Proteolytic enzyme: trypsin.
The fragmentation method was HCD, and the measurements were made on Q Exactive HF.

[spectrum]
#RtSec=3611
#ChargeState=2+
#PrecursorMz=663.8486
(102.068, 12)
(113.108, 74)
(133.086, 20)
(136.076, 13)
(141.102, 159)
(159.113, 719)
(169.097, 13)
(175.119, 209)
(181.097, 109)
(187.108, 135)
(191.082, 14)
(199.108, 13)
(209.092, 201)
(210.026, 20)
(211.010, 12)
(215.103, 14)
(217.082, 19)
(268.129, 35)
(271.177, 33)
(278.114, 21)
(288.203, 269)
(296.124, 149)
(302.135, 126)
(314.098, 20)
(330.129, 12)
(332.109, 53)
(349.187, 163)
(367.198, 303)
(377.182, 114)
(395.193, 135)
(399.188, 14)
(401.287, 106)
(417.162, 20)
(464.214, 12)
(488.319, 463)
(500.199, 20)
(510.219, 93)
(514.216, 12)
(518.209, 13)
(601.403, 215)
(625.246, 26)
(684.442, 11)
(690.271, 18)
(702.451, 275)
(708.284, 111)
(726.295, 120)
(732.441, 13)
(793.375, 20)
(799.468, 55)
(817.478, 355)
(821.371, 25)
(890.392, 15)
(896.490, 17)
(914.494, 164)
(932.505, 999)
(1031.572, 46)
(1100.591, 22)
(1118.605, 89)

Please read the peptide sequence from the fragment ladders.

Precursor m/z = 663.8486, charge = 2+, neutral mass = 1325.683 Da.

Here is the y series, read from the C-terminus and starting from water plus a proton (19.018):
y1 175.119: +156.101 = R
y2 288.203: +113.084 = L/I
y3 401.287: +113.084 = L/I
y4 488.319: +87.032 = S
y5 601.403: +113.084 = L/I
y6 702.451: +101.048 = T
y7 817.478: +115.027 = D
y8 932.505: +115.027 = D
y9 1031.572: +99.067 = V
y10 1118.605: +87.033 = S
Spacing between the final y ion and MH+: 208.08 = a gap (could be A + H, in either order)

Reading from the N-terminal end, the b series starts at a proton (1.007):
b2 209.092: +208.085 = a gap (could be A + H, in either order)
b3 296.124: +87.032 = S
b4 395.193: +99.069 = V
b5 510.219: +115.026 = D
b6 625.246: +115.027 = D
b7 726.295: +101.049 = T

So far the sequence reads [208.085 Da]SVDDTLSLLR, with masses in place of the unread parts. Read L as L or I.

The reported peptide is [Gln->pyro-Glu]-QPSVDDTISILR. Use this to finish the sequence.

[Gln->pyro-Glu]-QP weighs 208.085, for the gap of 208.085.
Whole peptide: calculated 1325.683 Da, measured 1325.683.

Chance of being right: 0.99
Fragment annotation: 159.113 SV-CO internal, 169.097 SV-H2O internal, 175.119 y1, 181.097 a2, 187.108 SV internal, 191.082 b2-H2O, 209.092 b2, 215.103 VD internal, 217.082 DT internal, 268.129 a3, 271.177 y2-NH3, 278.114 b3-H2O, 288.203 y2, 296.124 b3, 302.135 SVD internal, 314.098 DDT-H2O internal, 330.129 VDD internal, 332.109 DDT internal, 367.198 a4, 377.182 b4-H2O, 395.193 b4, 399.188 PSVD internal, 401.287 y3, 417.162 SVDD internal, 488.319 y4, 510.219 b5, 514.216 PSVDD internal, 601.403 y5, 625.246 b6, 684.442 y6-H2O, 702.451 y6, 708.284 b7-H2O, 726.295 b7, 799.468 y7-H2O, 817.478 y7, 821.371 b8-H2O, 914.494 y8-H2O, 932.505 y8, 1031.572 y9, 1100.591 y10-H2O, 1118.605 y10